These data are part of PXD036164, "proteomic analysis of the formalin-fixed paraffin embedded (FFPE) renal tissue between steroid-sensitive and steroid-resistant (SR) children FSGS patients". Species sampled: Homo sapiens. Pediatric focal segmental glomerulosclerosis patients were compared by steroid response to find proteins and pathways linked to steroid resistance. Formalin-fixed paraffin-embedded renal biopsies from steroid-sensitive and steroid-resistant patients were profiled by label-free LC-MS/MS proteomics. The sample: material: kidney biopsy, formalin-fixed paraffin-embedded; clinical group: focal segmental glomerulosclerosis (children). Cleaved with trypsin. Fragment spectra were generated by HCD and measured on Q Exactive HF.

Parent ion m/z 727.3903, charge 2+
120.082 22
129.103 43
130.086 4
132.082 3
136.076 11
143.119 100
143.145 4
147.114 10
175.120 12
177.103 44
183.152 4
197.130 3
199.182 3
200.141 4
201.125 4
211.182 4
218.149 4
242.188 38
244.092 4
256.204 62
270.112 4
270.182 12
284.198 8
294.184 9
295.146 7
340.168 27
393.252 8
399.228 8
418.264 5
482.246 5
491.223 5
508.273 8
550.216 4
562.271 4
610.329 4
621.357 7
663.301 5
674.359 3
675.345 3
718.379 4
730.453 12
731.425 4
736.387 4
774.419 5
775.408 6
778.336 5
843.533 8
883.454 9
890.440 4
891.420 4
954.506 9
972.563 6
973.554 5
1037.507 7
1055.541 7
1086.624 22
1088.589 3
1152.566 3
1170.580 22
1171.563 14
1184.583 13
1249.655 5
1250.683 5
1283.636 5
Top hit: [+57.0215]-LLDTAFDLDVFK (confidence 0.85)
Modifications: carbamidomethylation on the N-terminus | Theoretical neutral mass: 1452.7500 Da | Mass error: +11.0 ppm | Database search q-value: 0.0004 | Species: Homo sapiens | Order not shown by the fragments: none
Fragment matches: 120.082 -> imm(F) | 129.103 -> y1-H2O | 130.086 -> y1-NH3 | 143.119 -> a1 | 147.114 -> y1 | 256.204 -> a2 | 284.198 -> b2 | 294.184 -> y2 | 393.252 -> y3 | 399.228 -> b3 | 508.273 -> y4 | 621.357 -> y5 | 718.379 -> b6 | 736.387 -> y6 | 883.454 -> y7 | 954.506 -> y8 | 1055.541 -> y9 | 1152.566 -> y10-H2O | 1170.580 -> y10 | 1283.636 -> y11